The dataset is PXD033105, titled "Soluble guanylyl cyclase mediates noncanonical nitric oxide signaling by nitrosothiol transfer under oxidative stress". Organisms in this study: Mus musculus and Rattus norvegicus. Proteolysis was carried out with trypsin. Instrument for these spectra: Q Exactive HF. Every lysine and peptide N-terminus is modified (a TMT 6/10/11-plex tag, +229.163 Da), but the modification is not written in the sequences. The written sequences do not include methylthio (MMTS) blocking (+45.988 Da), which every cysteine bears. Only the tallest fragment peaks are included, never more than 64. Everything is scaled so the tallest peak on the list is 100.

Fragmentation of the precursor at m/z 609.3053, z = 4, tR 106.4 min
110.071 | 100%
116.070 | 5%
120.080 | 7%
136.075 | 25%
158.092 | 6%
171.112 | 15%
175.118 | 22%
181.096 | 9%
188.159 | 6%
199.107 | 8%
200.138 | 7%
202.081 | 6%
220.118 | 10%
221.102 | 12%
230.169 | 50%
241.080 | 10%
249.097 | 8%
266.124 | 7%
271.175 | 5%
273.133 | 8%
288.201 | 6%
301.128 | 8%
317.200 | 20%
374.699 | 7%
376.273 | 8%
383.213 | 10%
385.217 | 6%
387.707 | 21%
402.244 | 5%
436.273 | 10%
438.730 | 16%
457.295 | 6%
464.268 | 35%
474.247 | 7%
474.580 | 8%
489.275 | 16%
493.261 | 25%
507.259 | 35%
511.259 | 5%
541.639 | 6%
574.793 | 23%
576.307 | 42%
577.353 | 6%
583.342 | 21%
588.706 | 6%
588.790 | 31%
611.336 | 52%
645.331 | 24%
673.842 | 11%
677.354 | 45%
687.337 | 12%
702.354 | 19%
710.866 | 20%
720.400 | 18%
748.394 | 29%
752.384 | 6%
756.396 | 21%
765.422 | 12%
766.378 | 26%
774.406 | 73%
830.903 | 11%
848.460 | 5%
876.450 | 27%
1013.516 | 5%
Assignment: SFFHQHYLGGQEPTSSNIR 99%
Modified residues: only the fixed ones; Monoisotopic mass: 2433.2028 Da; Precursor mass error: -4.4 ppm; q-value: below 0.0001; Residues whose order the peaks leave open: none
Assignments: 110.07 [immonium H]; 774.41 [y7]; 611.34 [b3]; 230.17 [cleaved tag]; 677.35 [y6]; 576.31 [y5]; 507.26 [b6²⁺]; 464.27 [b2]; 588.79 [b7²⁺]; 748.39 [b4]; 876.45 [b5]; 766.38 [b11²⁺]; 136.08 [immonium Y]; 645.33 [b8²⁺]; 175.12 [y1]; 583.34 [a3]; 387.71 [y7²⁺]; 756.40 [y7-H2O]; 317.20 [b1]; 702.35 [b10²⁺]; 720.40 [a4]; 489.28 [y4]; 438.73 [b5²⁺]; 171.11 [internal-LG]; 830.90 [b12²⁺]; 673.84 [b9²⁺]; 436.27 [a2]; 181.10 [internal-PT-H2O]; 199.11 [internal-PT]; 273.13 [internal-HY-CO]; 301.13 [internal-HY]; 120.08 [immonium F]; 374.70 [b4²⁺]; 266.12 [internal-HQ]; 385.22 [y3-NH3]; 202.08 [internal-SN]; 158.09 [y1-NH3]; 288.20 [y2]; 848.46 [a5]; 271.18 [y2-NH3]; 1013.52 [b6]; 511.26 [b11³⁺]; 402.24 [y3]